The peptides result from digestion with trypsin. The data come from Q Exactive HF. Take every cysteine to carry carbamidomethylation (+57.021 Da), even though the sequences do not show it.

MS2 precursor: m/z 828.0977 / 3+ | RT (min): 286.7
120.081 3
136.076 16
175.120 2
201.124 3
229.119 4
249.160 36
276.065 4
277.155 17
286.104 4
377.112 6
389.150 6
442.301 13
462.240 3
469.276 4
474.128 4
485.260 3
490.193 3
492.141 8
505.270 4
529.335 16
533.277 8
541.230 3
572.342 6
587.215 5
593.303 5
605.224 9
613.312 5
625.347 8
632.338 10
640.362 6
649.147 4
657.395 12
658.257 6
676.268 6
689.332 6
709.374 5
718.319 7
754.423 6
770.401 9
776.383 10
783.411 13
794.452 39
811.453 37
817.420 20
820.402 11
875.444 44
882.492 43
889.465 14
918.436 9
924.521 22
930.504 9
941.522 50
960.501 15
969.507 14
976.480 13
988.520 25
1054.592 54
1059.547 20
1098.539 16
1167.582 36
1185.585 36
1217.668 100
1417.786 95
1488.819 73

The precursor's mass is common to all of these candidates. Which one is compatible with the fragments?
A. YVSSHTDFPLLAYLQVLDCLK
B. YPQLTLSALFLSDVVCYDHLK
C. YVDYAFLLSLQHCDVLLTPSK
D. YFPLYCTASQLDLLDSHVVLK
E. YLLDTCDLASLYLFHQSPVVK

E
Ion matches (b and y): 0 for A, 0 for B, 1 for C, 0 for D and 10 for E.

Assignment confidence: 0.99
Peak identities: 120.081 -> F immonium, 136.076 -> Y immonium, 201.124 -> int SL, 229.119 -> int LD, 249.160 -> a2, 276.065 -> int CD, 277.155 -> b2, 377.112 -> int DTC, 389.150 -> int CDL, 442.301 -> y4, 492.141 -> int DTCD, 505.270 -> b4, 529.335 -> y5, 640.362 -> y6-NH3, 657.395 -> y6, 794.452 -> y7, 941.522 -> y8, 1217.668 -> y10, 1417.786 -> y12, 1488.819 -> y13